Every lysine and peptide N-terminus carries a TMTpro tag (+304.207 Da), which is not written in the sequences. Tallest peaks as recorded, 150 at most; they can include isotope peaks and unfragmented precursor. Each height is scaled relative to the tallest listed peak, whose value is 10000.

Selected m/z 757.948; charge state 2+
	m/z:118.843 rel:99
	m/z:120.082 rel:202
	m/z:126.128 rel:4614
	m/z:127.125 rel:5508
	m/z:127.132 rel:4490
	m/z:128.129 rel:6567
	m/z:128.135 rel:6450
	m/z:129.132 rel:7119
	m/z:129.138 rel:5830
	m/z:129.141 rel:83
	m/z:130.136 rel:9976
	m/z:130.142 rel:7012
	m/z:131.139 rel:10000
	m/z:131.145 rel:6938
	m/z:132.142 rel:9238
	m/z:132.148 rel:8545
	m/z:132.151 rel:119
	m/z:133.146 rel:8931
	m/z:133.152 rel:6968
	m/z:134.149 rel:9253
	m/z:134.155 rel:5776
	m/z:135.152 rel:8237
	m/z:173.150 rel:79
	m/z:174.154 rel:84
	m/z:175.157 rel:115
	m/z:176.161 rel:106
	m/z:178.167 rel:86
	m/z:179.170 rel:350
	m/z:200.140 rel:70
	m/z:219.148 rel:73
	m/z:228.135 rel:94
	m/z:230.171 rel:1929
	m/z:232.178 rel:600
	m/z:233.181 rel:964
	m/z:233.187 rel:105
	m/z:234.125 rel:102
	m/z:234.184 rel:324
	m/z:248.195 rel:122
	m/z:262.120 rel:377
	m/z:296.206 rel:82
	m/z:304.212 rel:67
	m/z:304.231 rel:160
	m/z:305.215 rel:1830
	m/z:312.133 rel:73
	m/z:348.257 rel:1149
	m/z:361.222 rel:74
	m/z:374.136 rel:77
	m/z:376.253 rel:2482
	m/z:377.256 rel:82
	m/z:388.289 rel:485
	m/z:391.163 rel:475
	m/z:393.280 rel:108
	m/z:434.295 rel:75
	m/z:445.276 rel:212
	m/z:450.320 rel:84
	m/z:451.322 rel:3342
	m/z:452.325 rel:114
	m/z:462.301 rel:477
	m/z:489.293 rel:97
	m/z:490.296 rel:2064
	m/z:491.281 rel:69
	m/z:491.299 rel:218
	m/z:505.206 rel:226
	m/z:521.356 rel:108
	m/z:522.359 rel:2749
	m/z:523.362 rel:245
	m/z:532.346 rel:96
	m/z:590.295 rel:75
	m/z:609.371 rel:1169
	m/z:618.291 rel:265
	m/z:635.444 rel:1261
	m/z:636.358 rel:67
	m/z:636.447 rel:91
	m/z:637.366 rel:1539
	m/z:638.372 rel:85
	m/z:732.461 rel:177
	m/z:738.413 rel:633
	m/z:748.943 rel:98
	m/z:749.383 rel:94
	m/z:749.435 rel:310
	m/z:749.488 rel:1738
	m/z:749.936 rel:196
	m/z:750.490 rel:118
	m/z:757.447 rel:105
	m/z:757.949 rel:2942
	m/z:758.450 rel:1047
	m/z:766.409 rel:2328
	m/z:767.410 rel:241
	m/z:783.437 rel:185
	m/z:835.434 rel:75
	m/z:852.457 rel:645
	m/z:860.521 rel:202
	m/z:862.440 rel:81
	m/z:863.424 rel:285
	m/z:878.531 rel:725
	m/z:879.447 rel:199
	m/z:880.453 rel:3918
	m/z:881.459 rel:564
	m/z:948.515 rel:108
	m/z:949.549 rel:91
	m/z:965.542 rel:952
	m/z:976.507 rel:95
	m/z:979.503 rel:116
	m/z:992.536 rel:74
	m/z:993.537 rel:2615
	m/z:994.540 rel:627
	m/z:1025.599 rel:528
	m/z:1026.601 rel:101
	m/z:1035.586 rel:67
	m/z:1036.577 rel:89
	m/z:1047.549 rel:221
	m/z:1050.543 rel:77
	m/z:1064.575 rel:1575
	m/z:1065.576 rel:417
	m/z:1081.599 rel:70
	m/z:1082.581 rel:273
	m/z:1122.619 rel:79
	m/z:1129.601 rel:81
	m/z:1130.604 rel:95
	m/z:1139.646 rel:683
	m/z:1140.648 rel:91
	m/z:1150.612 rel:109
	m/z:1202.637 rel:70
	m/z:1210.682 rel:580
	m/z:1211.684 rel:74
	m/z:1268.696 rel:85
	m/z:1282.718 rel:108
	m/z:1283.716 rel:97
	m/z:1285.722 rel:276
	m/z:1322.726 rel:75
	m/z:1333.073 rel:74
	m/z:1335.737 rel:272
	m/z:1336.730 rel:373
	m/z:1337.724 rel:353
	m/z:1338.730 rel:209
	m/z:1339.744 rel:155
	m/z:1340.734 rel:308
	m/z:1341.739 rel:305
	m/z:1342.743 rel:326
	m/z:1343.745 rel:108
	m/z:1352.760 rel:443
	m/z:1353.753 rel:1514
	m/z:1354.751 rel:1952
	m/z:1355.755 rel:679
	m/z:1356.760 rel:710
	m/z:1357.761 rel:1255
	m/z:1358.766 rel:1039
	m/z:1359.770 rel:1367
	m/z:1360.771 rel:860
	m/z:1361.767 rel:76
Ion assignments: imm(F) 120.082; tag reporter 126.128; tag reporter 127.125; tag reporter 127.132; tag reporter 128.129; tag reporter 128.135; tag reporter 129.132; tag reporter 129.138; tag reporter 129.141; tag reporter 130.136; tag reporter 130.142; tag reporter 131.139; tag reporter 131.145; tag reporter 132.142; tag reporter 132.148; tag reporter 132.151; tag reporter 133.146; tag reporter 133.152; tag reporter 134.149; tag reporter 134.155; tag reporter 135.152; internal NL-CO 200.140; internal NL 228.135; internal NF-CO 234.125; internal NF 262.120; intact tag 305.215; a1+ 348.257; b1+ 376.253; b1+ isotope 377.256; internal NFE 391.163; y1-NH3+ 434.295; y1+ 451.322; y1+ isotope 452.325; a2+ 462.301; b2+ 490.296; b2+ isotope 491.299; internal NFEN 505.206; y2+ 522.359; y2+ isotope 523.362; a3+ 609.371; y3+ 635.444; y3+ isotope 636.447; b3+ 637.366; b3+ isotope 638.372; y4-NH3+ 732.461; a4+ 738.413; prec-H2O++ 748.943; b4-NH3+ 749.383; prec-NH3++ 749.435; y4+ 749.488; prec-NH3++ isotope 749.936; y4+ isotope 750.490; prec++ 757.949; prec++ isotope 758.450; b4+ 766.409; b4+ isotope 767.410; a5+ 852.457; y5-H2O+ 860.521; b5-H2O+ 862.440; b5-NH3+ 863.424; y5+ 878.531; b5+ 880.453; b5+ isotope 881.459; a6+ 965.542; b6-NH3+ 976.507; b6+ 993.537; b6+ isotope 994.540; y6+ 1025.599; y6+ isotope 1026.601; a7+ 1036.577; b7-NH3+ 1047.549; b7+ 1064.575; b7+ isotope 1065.576; y7-NH3+ 1122.619; y7+ 1139.646; y7+ isotope 1140.648
Ranked matches:
1. ANFENLAK - confident, 99%
Elemental formula: C56[13C]14H113N13[15N]4O19 | Intensity explained: 89% | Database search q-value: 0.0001 | Precursor neutral mass: 1513.881 Da | Residues whose order the peaks leave open: none

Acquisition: The sample was obtained from Mus musculus. The sample: run type: fraction series; material: liver; fraction: 48. Enzyme: trypsin. MS instrument: Orbitrap Exploris 480 | fragmentation: HCD.